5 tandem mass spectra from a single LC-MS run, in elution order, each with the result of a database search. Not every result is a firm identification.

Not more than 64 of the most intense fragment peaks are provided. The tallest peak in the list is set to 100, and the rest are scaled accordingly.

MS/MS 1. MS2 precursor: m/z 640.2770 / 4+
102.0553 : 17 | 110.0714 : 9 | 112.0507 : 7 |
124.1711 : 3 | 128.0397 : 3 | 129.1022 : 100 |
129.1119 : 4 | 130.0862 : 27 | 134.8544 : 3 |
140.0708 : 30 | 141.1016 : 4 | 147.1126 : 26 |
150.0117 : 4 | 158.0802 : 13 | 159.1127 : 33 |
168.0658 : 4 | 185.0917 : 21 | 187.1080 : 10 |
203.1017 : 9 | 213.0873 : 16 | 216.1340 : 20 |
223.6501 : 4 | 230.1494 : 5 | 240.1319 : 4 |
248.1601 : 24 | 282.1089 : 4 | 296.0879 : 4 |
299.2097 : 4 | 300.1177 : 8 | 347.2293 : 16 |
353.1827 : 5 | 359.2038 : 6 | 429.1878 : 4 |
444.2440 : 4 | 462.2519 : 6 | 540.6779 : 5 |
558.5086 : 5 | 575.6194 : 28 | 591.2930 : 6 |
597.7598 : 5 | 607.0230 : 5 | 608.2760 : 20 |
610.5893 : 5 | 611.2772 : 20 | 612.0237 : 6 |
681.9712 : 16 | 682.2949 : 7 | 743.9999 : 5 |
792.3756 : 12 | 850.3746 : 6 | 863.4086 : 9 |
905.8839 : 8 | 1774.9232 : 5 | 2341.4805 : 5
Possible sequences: {"ETSVSKEDT(ph)DHEEKASNEDVTK": 0.65, "ETSVS(ph)KEDTDHEEKASNEDVTK": 0.10, "ETS(ph)VSKEDTDHEEKASNEDVTK": 0.05, "ET(ph)SVSKEDTDHEEKASNEDVTK": 0.05}
The site of the modification is ambiguous.
Fragment assignments for the leading candidate:
102.0553 : 17 "a1+" | 110.0714 : 9 "H immonium" | 112.0507 : 7 "unknown" |
124.1711 : 3 "unknown" | 128.0397 : 3 "unknown" | 129.1022 : 100 "y1-H2O+" |
129.1119 : 4 "unknown" | 130.0862 : 27 "y1-NH3+" | 134.8544 : 3 "unknown" |
140.0708 : 30 "unknown" | 141.1016 : 4 "unknown" | 147.1126 : 26 "y1+" |
150.0117 : 4 "unknown" | 158.0802 : 13 "unknown" | 159.1127 : 33 "unknown" |
168.0658 : 4 "unknown" | 185.0917 : 21 "unknown" | 187.1080 : 10 "unknown" |
203.1017 : 9 "a2+" | 213.0873 : 16 "b2-H2O+" | 216.1340 : 20 "unknown" |
223.6501 : 4 "unknown" | 230.1494 : 5 "y2-H2O+" | 240.1319 : 4 "unknown" |
248.1601 : 24 "y2+" | 282.1089 : 4 "unknown" | 296.0879 : 4 "unknown" |
299.2097 : 4 "unknown" | 300.1177 : 8 "b3-H2O+" | 347.2293 : 16 "y3+" |
353.1827 : 5 "unknown" | 359.2038 : 6 "unknown" | 429.1878 : 4 "unknown" |
444.2440 : 4 "y4-H2O+" | 462.2519 : 6 "y4+" | 540.6779 : 5 "unknown" |
558.5086 : 5 "unknown" | 575.6194 : 28 "unknown" | 591.2930 : 6 "y5+" |
597.7598 : 5 "unknown" | 607.0230 : 5 "unknown" | 608.2760 : 20 "unknown" |
610.5893 : 5 "unknown" | 611.2772 : 20 "unknown" | 612.0237 : 6 "unknown" |
681.9712 : 16 "unknown" | 682.2949 : 7 "unknown" | 743.9999 : 5 "unknown" |
792.3756 : 12 "y7+" | 850.3746 : 6 "y15-H3PO4++" | 863.4086 : 9 "y8+" |
905.8839 : 8 "unknown" | 1774.9232 : 5 "unknown" | 2341.4805 : 5 "unknown"

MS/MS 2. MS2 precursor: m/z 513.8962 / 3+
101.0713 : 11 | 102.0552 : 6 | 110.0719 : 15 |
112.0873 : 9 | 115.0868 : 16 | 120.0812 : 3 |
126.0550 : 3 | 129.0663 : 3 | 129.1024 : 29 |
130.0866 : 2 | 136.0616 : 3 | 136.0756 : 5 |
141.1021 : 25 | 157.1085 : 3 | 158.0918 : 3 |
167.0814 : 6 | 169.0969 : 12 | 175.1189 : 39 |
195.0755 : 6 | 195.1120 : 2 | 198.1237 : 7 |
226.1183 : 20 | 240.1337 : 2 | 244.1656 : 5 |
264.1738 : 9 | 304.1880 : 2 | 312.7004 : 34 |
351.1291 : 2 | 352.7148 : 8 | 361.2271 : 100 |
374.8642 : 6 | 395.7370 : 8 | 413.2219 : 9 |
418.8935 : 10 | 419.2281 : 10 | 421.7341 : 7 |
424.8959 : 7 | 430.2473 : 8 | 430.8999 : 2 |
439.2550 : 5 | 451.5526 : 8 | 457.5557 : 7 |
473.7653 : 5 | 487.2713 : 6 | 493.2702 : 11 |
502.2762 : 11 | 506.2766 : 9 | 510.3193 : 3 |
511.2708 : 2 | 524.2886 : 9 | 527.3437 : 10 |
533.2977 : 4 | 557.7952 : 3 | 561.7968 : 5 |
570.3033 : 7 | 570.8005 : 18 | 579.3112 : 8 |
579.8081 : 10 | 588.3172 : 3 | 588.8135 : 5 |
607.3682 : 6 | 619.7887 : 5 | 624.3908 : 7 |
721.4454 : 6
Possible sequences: {"APQT(ph)SSS(ph)PPPVRR": 0.50, "APQTS(ph)SS(ph)PPPVRR": 0.40}
The site of the modification is ambiguous.
Fragment assignments for the leading candidate:
101.0713 : 11 "Q immonium" | 102.0552 : 6 "unknown" | 110.0719 : 15 "unknown" |
112.0873 : 9 "R-NH3 immonium" | 115.0868 : 16 "unknown" | 120.0812 : 3 "unknown" |
126.0550 : 3 "unknown" | 129.0663 : 3 "unknown" | 129.1024 : 29 "unknown" |
130.0866 : 2 "unknown" | 136.0616 : 3 "unknown" | 136.0756 : 5 "unknown" |
141.1021 : 25 "a2+" | 157.1085 : 3 "y1-H2O+" | 158.0918 : 3 "y1-NH3+" |
167.0814 : 6 "unknown" | 169.0969 : 12 "b2+" | 175.1189 : 39 "y1+" |
195.0755 : 6 "unknown" | 195.1120 : 2 "internal PP" | 198.1237 : 7 "internal PQ-CO" |
226.1183 : 20 "internal PQ" | 240.1337 : 2 "unknown" | 244.1656 : 5 "unknown" |
264.1738 : 9 "y4++" | 304.1880 : 2 "y5-NH3++" | 312.7004 : 34 "y5++" |
351.1291 : 2 "unknown" | 352.7148 : 8 "y6-NH3++" | 361.2271 : 100 "y6++" |
374.8642 : 6 "unknown" | 395.7370 : 8 "y7-H3PO4++" | 413.2219 : 9 "unknown" |
418.8935 : 10 "unknown" | 419.2281 : 10 "unknown" | 421.7341 : 7 "unknown" |
424.8959 : 7 "unknown" | 430.2473 : 8 "unknown" | 430.8999 : 2 "unknown" |
439.2550 : 5 "y8-H3PO4++" | 451.5526 : 8 "unknown" | 457.5557 : 7 "unknown" |
473.7653 : 5 "unknown" | 487.2713 : 6 "unknown" | 493.2702 : 11 "unknown" |
502.2762 : 11 "unknown" | 506.2766 : 9 "unknown" | 510.3193 : 3 "y4-NH3+" |
511.2708 : 2 "unknown" | 524.2886 : 9 "unknown" | 527.3437 : 10 "y4+" |
533.2977 : 4 "unknown" | 557.7952 : 3 "unknown" | 561.7968 : 5 "unknown" |
570.3033 : 7 "unknown" | 570.8005 : 18 "unknown" | 579.3112 : 8 "unknown" |
579.8081 : 10 "unknown" | 588.3172 : 3 "unknown" | 588.8135 : 5 "unknown" |
607.3682 : 6 "y5-NH3+" | 619.7887 : 5 "unknown" | 624.3908 : 7 "y5+" |
721.4454 : 6 "y6+"

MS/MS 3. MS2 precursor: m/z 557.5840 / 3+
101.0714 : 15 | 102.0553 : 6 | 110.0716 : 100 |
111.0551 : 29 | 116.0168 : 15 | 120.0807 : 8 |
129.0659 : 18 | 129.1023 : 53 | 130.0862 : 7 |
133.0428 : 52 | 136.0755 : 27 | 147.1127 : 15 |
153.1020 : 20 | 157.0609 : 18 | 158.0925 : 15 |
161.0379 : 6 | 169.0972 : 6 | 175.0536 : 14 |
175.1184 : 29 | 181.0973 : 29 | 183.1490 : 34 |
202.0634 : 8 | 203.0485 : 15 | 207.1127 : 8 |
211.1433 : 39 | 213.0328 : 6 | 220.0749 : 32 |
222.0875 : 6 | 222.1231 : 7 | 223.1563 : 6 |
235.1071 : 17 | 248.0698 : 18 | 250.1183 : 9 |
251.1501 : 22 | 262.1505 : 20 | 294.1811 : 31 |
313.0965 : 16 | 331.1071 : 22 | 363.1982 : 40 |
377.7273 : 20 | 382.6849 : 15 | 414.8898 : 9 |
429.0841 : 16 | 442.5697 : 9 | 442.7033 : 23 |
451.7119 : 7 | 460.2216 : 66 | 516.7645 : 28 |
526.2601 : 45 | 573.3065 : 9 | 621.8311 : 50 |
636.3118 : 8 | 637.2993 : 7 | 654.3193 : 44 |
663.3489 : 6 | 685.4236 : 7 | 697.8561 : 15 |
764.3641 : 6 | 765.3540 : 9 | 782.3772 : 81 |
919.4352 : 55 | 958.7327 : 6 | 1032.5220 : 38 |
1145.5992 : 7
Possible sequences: {"C(cam)ST(ph)PLLHQQYTSR": 0.95}
Fragment assignments:
101.0714 : 15 "Q immonium" | 102.0553 : 6 "unknown" | 110.0716 : 100 "H immonium" |
111.0551 : 29 "unknown" | 116.0168 : 15 "unknown" | 120.0807 : 8 "unknown" |
129.0659 : 18 "unknown" | 129.1023 : 53 "unknown" | 130.0862 : 7 "unknown" |
133.0428 : 52 "a1+" | 136.0755 : 27 "Y immonium" | 147.1127 : 15 "unknown" |
153.1020 : 20 "unknown" | 157.0609 : 18 "unknown" | 158.0925 : 15 "y1-NH3+" |
161.0379 : 6 "unknown" | 169.0972 : 6 "unknown" | 175.0536 : 14 "unknown" |
175.1184 : 29 "y1+" | 181.0973 : 29 "unknown" | 183.1490 : 34 "internal PL-CO" |
202.0634 : 8 "unknown" | 203.0485 : 15 "unknown" | 207.1127 : 8 "unknown" |
211.1433 : 39 "internal PL" | 213.0328 : 6 "unknown" | 220.0749 : 32 "a2+" |
222.0875 : 6 "unknown" | 222.1231 : 7 "unknown" | 223.1563 : 6 "internal LH-CO" |
235.1071 : 17 "unknown" | 248.0698 : 18 "b2+" | 250.1183 : 9 "unknown" |
251.1501 : 22 "internal LH" | 262.1505 : 20 "y2+" | 294.1811 : 31 "unknown" |
313.0965 : 16 "unknown" | 331.1071 : 22 "b3-H3PO4+" | 363.1982 : 40 "y3+" |
377.7273 : 20 "unknown" | 382.6849 : 15 "y6-H2O++" | 414.8898 : 9 "y10+++" |
429.0841 : 16 "b3+" | 442.5697 : 9 "unknown" | 442.7033 : 23 "unknown" |
451.7119 : 7 "y7-NH3++" | 460.2216 : 66 "y7++" | 516.7645 : 28 "y8++" |
526.2601 : 45 "y4+" | 573.3065 : 9 "y9++" | 621.8311 : 50 "y10++" |
636.3118 : 8 "y5-H2O+" | 637.2993 : 7 "y5-NH3+" | 654.3193 : 44 "y5+" |
663.3489 : 6 "y11-H3PO4++" | 685.4236 : 7 "unknown" | 697.8561 : 15 "unknown" |
764.3641 : 6 "y6-H2O+" | 765.3540 : 9 "y6-NH3+" | 782.3772 : 81 "y6+" |
919.4352 : 55 "y7+" | 958.7327 : 6 "unknown" | 1032.5220 : 38 "y8+" |
1145.5992 : 7 "y9+"

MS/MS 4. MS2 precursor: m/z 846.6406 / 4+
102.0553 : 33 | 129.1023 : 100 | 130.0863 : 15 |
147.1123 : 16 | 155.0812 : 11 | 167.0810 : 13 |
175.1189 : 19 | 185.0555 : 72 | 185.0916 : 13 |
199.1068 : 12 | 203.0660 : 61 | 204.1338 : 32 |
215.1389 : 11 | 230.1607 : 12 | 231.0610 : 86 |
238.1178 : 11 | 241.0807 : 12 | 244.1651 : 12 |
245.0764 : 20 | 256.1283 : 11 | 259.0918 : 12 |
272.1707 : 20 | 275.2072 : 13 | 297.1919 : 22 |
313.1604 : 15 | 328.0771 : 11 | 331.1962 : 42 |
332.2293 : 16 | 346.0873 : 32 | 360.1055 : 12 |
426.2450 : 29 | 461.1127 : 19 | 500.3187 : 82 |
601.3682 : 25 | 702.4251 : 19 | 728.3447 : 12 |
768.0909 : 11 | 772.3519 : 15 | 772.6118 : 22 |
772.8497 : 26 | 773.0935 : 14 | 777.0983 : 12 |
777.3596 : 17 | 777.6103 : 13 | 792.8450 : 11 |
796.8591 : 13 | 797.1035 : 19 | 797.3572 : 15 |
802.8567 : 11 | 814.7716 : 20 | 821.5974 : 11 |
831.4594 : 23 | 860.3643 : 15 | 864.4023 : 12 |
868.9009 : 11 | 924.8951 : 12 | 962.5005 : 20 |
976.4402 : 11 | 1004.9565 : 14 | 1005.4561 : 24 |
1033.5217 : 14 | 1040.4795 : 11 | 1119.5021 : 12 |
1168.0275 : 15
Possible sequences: {"GQKS(ph)PGALETPSAAGSQGNTASQGKEGPYSEPSK": 0.70, "GQKSPGALET(ph)PSAAGSQGNTASQGKEGPYSEPSK": 0.20}
The site of the modification is ambiguous.
Fragment assignments for the leading candidate:
102.0553 : 33 "E immonium" | 129.1023 : 100 "y1-H2O+" | 130.0863 : 15 "y1-NH3+" |
147.1123 : 16 "y1+" | 155.0812 : 11 "unknown" | 167.0810 : 13 "unknown" |
175.1189 : 19 "unknown" | 185.0555 : 72 "unknown" | 185.0916 : 13 "unknown" |
199.1068 : 12 "unknown" | 203.0660 : 61 "unknown" | 204.1338 : 32 "unknown" |
215.1389 : 11 "unknown" | 230.1607 : 12 "unknown" | 231.0610 : 86 "unknown" |
238.1178 : 11 "unknown" | 241.0807 : 12 "unknown" | 244.1651 : 12 "unknown" |
245.0764 : 20 "unknown" | 256.1283 : 11 "unknown" | 259.0918 : 12 "unknown" |
272.1707 : 20 "unknown" | 275.2072 : 13 "unknown" | 297.1919 : 22 "unknown" |
313.1604 : 15 "unknown" | 328.0771 : 11 "unknown" | 331.1962 : 42 "y3+" |
332.2293 : 16 "unknown" | 346.0873 : 32 "unknown" | 360.1055 : 12 "unknown" |
426.2450 : 29 "unknown" | 461.1127 : 19 "unknown" | 500.3187 : 82 "unknown" |
601.3682 : 25 "unknown" | 702.4251 : 19 "unknown" | 728.3447 : 12 "unknown" |
768.0909 : 11 "unknown" | 772.3519 : 15 "unknown" | 772.6118 : 22 "unknown" |
772.8497 : 26 "unknown" | 773.0935 : 14 "unknown" | 777.0983 : 12 "unknown" |
777.3596 : 17 "unknown" | 777.6103 : 13 "unknown" | 792.8450 : 11 "unknown" |
796.8591 : 13 "unknown" | 797.1035 : 19 "unknown" | 797.3572 : 15 "unknown" |
802.8567 : 11 "unknown" | 814.7716 : 20 "unknown" | 821.5974 : 11 "unknown" |
831.4594 : 23 "unknown" | 860.3643 : 15 "unknown" | 864.4023 : 12 "y8+" |
868.9009 : 11 "y17++" | 924.8951 : 12 "unknown" | 962.5005 : 20 "unknown" |
976.4402 : 11 "y19++" | 1004.9565 : 14 "y20++" | 1005.4561 : 24 "y20++ M+1" |
1033.5217 : 14 "unknown" | 1040.4795 : 11 "y21++" | 1119.5021 : 12 "y23++" |
1168.0275 : 15 "y24++"

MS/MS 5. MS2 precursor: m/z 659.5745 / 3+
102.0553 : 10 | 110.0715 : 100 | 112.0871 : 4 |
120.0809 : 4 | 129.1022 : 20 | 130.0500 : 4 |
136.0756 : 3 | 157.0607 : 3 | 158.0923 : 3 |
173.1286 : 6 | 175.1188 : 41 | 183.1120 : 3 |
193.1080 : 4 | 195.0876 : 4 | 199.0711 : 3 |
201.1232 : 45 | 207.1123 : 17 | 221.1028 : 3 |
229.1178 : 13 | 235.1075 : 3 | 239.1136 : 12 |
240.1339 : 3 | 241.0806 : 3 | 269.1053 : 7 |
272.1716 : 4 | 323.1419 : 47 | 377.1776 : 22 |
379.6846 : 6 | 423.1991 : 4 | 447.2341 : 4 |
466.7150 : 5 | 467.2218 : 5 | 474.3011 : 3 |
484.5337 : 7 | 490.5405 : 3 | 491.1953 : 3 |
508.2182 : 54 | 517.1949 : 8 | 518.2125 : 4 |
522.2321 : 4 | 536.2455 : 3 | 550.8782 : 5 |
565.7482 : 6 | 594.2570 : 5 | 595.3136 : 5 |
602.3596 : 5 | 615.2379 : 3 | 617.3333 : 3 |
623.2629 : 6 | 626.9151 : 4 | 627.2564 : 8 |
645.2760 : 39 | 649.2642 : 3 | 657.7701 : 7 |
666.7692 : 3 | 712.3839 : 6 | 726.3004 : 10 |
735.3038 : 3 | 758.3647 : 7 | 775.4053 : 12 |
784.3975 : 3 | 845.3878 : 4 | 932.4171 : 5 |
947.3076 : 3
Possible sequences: {"DLT(ph)HSDS(ph)ESSLHMSDR": 0.75, "DLTHS(ph)DS(ph)ESSLHMSDR": 0.25}
The site of the modification is ambiguous.
Fragment assignments for the leading candidate:
102.0553 : 10 "E immonium" | 110.0715 : 100 "H immonium" | 112.0871 : 4 "R-NH3 immonium" |
120.0809 : 4 "unknown" | 129.1022 : 20 "unknown" | 130.0500 : 4 "unknown" |
136.0756 : 3 "unknown" | 157.0607 : 3 "unknown" | 158.0923 : 3 "y1-NH3+" |
173.1286 : 6 "unknown" | 175.1188 : 41 "y1+" | 183.1120 : 3 "unknown" |
193.1080 : 4 "unknown" | 195.0876 : 4 "unknown" | 199.0711 : 3 "unknown" |
201.1232 : 45 "a2+" | 207.1123 : 17 "unknown" | 221.1028 : 3 "unknown" |
229.1178 : 13 "b2+" | 235.1075 : 3 "unknown" | 239.1136 : 12 "unknown" |
240.1339 : 3 "unknown" | 241.0806 : 3 "unknown" | 269.1053 : 7 "internal HM" |
272.1716 : 4 "unknown" | 323.1419 : 47 "y5++" | 377.1776 : 22 "y3+" |
379.6846 : 6 "y6++" | 423.1991 : 4 "y7++" | 447.2341 : 4 "unknown" |
466.7150 : 5 "y8++" | 467.2218 : 5 "unknown" | 474.3011 : 3 "unknown" |
484.5337 : 7 "unknown" | 490.5405 : 3 "unknown" | 491.1953 : 3 "y4-NH3+" |
508.2182 : 54 "y4+" | 517.1949 : 8 "unknown" | 518.2125 : 4 "unknown" |
522.2321 : 4 "y9-H2O++" | 536.2455 : 3 "b5-H3PO4+" | 550.8782 : 5 "unknown" |
565.7482 : 6 "y10-H3PO4++" | 594.2570 : 5 "unknown" | 595.3136 : 5 "unknown" |
602.3596 : 5 "unknown" | 615.2379 : 3 "unknown" | 617.3333 : 3 "unknown" |
623.2629 : 6 "y11-H3PO4++" | 626.9151 : 4 "precursor-H3PO4+++" | 627.2564 : 8 "unknown" |
645.2760 : 39 "y5+" | 649.2642 : 3 "unknown" | 657.7701 : 7 "unknown" |
666.7692 : 3 "unknown" | 712.3839 : 6 "unknown" | 726.3004 : 10 "unknown" |
735.3038 : 3 "y13-H3PO4++" | 758.3647 : 7 "y6+" | 775.4053 : 12 "unknown" |
784.3975 : 3 "unknown" | 845.3878 : 4 "y7+" | 932.4171 : 5 "y8+" |
947.3076 : 3 "b8-H3PO4+"

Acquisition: The origin of the sample is Homo sapiens. Sample details: health: multiple myeloma; strain: AMO-1; extract: phosphopeptide enrichment (Fe3+-IMAC). The peptides come from proteins digested with trypsin. Fragmentation was carried out by HCD, with Q Exactive Plus as the instrument.